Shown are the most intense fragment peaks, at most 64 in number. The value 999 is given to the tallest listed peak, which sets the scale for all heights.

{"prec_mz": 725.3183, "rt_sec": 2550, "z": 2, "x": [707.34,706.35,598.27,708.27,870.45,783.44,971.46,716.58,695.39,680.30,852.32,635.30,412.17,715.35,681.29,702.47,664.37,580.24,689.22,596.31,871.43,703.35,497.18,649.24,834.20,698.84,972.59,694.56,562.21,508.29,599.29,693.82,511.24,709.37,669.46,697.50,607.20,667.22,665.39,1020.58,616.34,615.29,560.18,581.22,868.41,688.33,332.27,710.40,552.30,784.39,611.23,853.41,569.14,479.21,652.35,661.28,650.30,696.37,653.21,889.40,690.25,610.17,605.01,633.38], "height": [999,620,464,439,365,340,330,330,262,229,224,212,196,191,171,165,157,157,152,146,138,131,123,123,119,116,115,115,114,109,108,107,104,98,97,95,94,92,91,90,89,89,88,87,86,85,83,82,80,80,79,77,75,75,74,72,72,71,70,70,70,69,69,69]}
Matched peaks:
412.17 → y3 +HQQ
511.24 → y4 +V
598.27 → y5 +S
669.46 → y6 +A
783.44 → y8 +GG
870.45 → y9 +S
971.46 → y10 +T
479.21 → b4
580.24 → b5 +T
667.22 → b6 +S
852.32 → b9 +GGA
652.35 → y6-17
562.21 → b5-18
649.24 → b6-18
706.35 → b7-18
552.30 → a5
716.58 → p-18(2+)
599.29 → y5 iso1
784.39 → y8 iso1
871.43 → y9 iso1
972.59 → y10 iso1
Top hit: SDEFTSGGASVHQQ
Reliability: high, 99%
PTMs: none | Share of listed intensity explained: 41% | Bonds covered: 7 of 13 | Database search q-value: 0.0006 | Protein: TonB-dependent receptor (MXAN_6911, Q1CX48) | Precursor neutral mass: 1448.622 Da | Specificity: one end was not made by the enzyme

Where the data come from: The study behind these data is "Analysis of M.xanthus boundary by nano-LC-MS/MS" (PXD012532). The sample was taken from Myxococcus xanthus DK 1622. Sample conditions: strain: DK1622; material: colony cells from interaction zone; medium: CTT agar (1.5%); pairing: wild type with wild type (non-boundary); genotype: wild type. The protease used was trypsin. Instrument: LTQ Orbitrap Velos, CID. MS2 resolution: low (0.5 m/z tolerance).